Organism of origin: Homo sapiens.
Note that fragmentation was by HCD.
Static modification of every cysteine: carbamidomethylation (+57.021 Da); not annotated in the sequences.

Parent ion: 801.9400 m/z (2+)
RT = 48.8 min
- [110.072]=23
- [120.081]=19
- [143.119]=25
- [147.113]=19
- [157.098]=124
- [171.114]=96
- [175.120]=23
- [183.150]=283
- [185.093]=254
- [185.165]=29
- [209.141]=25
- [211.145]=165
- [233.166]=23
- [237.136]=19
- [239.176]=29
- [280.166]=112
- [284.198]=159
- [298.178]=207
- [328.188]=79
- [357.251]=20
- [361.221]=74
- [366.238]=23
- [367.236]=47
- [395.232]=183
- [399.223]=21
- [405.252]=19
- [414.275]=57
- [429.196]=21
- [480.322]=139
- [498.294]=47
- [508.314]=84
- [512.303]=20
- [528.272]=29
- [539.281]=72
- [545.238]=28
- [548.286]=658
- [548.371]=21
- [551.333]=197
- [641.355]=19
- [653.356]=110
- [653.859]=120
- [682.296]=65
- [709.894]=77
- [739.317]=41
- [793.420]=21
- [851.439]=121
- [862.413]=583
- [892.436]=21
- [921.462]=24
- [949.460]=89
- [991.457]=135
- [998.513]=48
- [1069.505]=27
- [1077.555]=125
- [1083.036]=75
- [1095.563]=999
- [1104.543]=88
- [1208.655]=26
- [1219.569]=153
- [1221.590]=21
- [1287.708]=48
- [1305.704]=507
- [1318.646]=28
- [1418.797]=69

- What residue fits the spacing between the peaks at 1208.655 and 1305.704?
  Between the peaks lies a gap of 97.049, matching proline (P), for which the residue mass is 97.053.

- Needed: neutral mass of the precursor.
  By the relation M = (m/z − 1.00728) × 2, M is 1601.865 Da.

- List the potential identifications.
  SPLPIPFGQDHGPLK (0.99)

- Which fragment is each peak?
  110.072 is imm H, 120.081 is imm F, 147.113 is y1+, 157.098 is a2+, 183.150 is int PL-CO, 185.093 is b2+, 211.145 is int PL, 280.166 is b3-H2O+, 298.178 is b3+, 357.251 is y3+, 367.236 is a4+, 395.232 is b4+, 414.275 is y4+, 480.322 is a5+, 508.314 is b5+, 539.281 is y10-H2O++, 545.238 is int PFGQD, 548.286 is y10++, 551.333 is y5+, 653.356 is y12++, 653.859 is y12++ iso1, 682.296 is int PFGQDH, 709.894 is y13++, 793.420 is prec-NH3++, 851.439 is y8+, 998.513 is y9+, 1077.555 is y10-H2O+, 1095.563 is y10+, 1208.655 is y11+, 1287.708 is y12-H2O+, 1305.704 is y12+, 1418.797 is y13+

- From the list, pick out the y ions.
  y1, y3, y4, y5, y8, y9, y10, y11, y12 and y13.

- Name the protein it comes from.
  tRNA-splicing endonuclease subunit Sen2 (TSEN2, Q8NCE0), residues 21 to 35.